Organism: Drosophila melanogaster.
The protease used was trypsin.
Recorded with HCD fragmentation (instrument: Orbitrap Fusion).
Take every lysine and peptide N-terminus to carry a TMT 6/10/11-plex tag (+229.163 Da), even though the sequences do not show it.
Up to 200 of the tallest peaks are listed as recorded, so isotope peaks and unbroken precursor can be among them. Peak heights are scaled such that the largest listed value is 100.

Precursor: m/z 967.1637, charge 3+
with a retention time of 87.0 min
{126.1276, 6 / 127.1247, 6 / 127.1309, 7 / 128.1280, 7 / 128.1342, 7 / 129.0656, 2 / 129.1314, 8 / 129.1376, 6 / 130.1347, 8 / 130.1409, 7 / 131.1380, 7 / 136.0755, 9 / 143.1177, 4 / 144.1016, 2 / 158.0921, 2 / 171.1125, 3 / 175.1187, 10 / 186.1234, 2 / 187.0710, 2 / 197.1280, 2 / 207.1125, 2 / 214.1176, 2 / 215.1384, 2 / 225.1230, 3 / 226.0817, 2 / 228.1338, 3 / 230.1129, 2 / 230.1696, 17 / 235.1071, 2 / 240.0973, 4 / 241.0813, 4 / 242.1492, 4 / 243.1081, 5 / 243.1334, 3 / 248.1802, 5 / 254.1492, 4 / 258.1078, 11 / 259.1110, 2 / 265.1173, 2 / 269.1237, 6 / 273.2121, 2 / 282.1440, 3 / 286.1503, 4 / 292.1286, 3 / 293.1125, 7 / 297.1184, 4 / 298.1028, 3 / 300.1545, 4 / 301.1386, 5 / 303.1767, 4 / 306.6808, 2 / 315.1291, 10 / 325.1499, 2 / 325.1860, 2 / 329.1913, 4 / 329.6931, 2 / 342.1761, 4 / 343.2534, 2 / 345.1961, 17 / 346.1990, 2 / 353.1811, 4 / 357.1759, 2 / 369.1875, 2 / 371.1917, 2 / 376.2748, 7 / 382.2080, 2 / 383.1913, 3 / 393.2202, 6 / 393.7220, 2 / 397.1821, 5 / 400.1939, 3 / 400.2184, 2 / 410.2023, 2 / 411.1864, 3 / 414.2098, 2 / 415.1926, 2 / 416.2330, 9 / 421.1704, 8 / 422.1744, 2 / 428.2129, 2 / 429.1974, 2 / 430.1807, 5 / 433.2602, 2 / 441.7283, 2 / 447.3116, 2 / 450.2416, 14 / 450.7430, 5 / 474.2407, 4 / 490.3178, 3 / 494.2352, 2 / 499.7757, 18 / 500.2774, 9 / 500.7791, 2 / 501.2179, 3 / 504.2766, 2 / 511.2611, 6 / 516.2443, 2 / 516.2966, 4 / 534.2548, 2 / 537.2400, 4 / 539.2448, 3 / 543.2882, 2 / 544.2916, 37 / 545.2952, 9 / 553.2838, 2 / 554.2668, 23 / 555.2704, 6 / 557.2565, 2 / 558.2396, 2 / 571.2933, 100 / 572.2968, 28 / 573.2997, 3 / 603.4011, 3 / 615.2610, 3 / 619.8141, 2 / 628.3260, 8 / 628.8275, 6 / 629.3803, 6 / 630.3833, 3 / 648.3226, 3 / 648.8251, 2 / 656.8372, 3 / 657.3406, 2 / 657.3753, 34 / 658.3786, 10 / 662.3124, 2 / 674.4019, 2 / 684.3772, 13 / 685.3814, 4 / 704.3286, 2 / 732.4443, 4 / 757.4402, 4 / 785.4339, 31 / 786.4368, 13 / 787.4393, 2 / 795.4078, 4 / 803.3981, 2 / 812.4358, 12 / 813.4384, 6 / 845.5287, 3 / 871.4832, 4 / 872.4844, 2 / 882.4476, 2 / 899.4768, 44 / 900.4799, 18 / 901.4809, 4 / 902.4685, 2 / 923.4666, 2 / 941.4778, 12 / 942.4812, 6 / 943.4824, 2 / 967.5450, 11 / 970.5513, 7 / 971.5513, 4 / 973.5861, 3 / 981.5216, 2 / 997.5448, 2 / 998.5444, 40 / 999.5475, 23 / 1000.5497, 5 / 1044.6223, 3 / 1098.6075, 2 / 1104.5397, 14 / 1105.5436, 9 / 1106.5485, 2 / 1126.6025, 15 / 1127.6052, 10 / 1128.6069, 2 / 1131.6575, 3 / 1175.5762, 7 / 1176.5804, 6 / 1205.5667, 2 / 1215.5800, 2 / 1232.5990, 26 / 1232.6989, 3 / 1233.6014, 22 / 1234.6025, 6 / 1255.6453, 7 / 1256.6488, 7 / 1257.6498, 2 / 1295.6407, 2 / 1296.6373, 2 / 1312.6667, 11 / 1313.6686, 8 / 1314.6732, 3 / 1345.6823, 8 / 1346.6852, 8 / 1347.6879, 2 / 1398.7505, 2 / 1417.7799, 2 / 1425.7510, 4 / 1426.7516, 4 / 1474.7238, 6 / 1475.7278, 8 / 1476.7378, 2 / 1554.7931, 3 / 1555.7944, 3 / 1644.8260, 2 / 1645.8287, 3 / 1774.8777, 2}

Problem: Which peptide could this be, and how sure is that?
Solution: DAQIQNVQEGIELGAYEQIPGNQR
Match probability: 0.99

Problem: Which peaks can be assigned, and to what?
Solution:
ion	m/z
reporter	126.1276
reporter	127.1247
reporter	127.1309
reporter	128.1280
reporter	128.1342
internal-GA	129.0656
reporter	129.1314
reporter	129.1376
reporter	130.1347
reporter	130.1409
reporter	131.1380
imm Y	136.0755
internal-GI-CO	143.1177
y1-NH3	158.0921
internal-GI	171.1125
y1	175.1187
internal-NV-CO	186.1234
internal-EG	187.0710
internal-AY-CO	207.1125
internal-NV	214.1176
internal-IE-CO	215.1384
internal-IE-H2O	225.1230
internal-VQ	228.1338
internal-QE-CO	230.1129
cleaved tag	230.1696
internal-AY	235.1071
internal-QE-H2O	240.0973
internal-QI	242.1492
internal-QN	243.1081
internal-IE	243.1334
internal-QE	258.1078
internal-QE 13C	259.1110
internal-YE-CO	265.1173
internal-PGN	269.1237
internal-EGI-H2O	282.1440
y5^2	286.1503
internal-GAY	292.1286
internal-YE	293.1125
internal-QEG-H2O	297.1184
internal-EGI	300.1545
y2	303.1767
internal-QEG	315.1291
internal-QNV	342.1761
b1	345.1961
b1 13C	346.1990
internal-EQI-H2O	353.1811
internal-VQE	357.1759
internal-EQI	371.1917
internal-IPGN	382.2080
internal-PGNQ	397.1821
y3-NH3	400.1939
b2	416.2330
internal-YEQ	421.1704
internal-YEQ 13C	422.1744
internal-QEGI	428.2129
internal-EGIE	429.1974
y4	474.2407
a3	516.2966
internal-YEQI	534.2548
b3	544.2916
b3 13C	545.2952
y5-NH3	554.2668
y5-NH3 13C	555.2704
y5	571.2933
y5 13C	572.2968
y5 13C2	573.2997
a4	629.3803
a4 13C	630.3833
b4	657.3753
b4 13C	658.3786
y6	684.3772
y6 13C	685.3814
a5	757.4402
b5	785.4339
b5 13C	786.4368
b5 13C2	787.4393
y7-NH3	795.4078
y7	812.4358
y7 13C	813.4384
a6	871.4832
a6 13C	872.4844
b6-NH3	882.4476
b6	899.4768
b6 13C	900.4799
b6 13C2	901.4809
y8-H2O	923.4666
y8	941.4778
y8 13C	942.4812
y8 13C2	943.4824
a7	970.5513
a7 13C	971.5513
b7-NH3	981.5216
b7	998.5444
b7 13C	999.5475
b7 13C2	1000.5497
a8	1098.6075
y9	1104.5397
y9 13C	1105.5436
y9 13C2	1106.5485
b8	1126.6025
b8 13C	1127.6052
b8 13C2	1128.6069
y10	1175.5762
y10 13C	1176.5804
y11-NH3	1215.5800
y11	1232.5990
y11 13C	1233.6014
y11 13C2	1234.6025
b9	1255.6453
b9 13C	1256.6488
b9 13C2	1257.6498
b10-NH3	1295.6407
b10-NH3 13C	1296.6373
b10	1312.6667
b10 13C	1313.6686
b10 13C2	1314.6732
y12	1345.6823
y12 13C	1346.6852
y12 13C2	1347.6879
b11	1425.7510
b11 13C	1426.7516
y13	1474.7238
y13 13C	1475.7278
y13 13C2	1476.7378
b12	1554.7931
b12 13C	1555.7944
y15	1644.8260
y15 13C	1645.8287

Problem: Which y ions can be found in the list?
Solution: y1, y2, y4, y5, y6, y7, y8, y9, y10, y11, y12, y13 and y15.

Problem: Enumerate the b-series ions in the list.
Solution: b1, b2, b3, b4, b5, b6, b7, b8, b9, b10, b11 and b12.

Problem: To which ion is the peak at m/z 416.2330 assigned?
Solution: The annotation at m/z 416.2330 is b2, which stands for the first 2 residues (DA), charge 1+.

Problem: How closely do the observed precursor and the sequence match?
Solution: By calculation the m/z is 967.1631, which means an error of +0.6 ppm.